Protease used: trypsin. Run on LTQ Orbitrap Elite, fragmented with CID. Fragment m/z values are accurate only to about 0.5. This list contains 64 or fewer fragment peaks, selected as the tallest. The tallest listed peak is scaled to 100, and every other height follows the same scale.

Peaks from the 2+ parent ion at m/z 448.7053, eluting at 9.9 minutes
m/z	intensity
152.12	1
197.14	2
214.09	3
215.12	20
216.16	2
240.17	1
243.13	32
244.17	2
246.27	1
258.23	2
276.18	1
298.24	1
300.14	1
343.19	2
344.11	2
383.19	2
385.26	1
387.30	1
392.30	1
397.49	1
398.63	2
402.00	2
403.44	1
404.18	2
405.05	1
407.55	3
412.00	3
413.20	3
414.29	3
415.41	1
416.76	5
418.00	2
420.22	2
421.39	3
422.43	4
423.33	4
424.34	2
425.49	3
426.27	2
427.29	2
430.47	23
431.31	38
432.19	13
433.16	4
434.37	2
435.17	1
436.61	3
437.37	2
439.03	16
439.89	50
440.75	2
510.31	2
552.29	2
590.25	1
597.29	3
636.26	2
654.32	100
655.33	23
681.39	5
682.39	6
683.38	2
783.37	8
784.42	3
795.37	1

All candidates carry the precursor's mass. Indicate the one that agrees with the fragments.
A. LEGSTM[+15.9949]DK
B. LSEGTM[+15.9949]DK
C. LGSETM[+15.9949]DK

A, that is, LEGSTM[+15.9949]DK. b and y ions matched to peaks: 8 for A, 4 for B and 5 for C.

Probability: 0.90
Assigned peaks:
- 215.12: a2
- 243.13: b2
- 439.89: precursor-H2O++
- 510.31: y4
- 597.29: y5
- 636.26: y6-H2O
- 654.32: y6
- 655.33: y6 iso1
- 783.37: y7
- 784.42: y7 iso1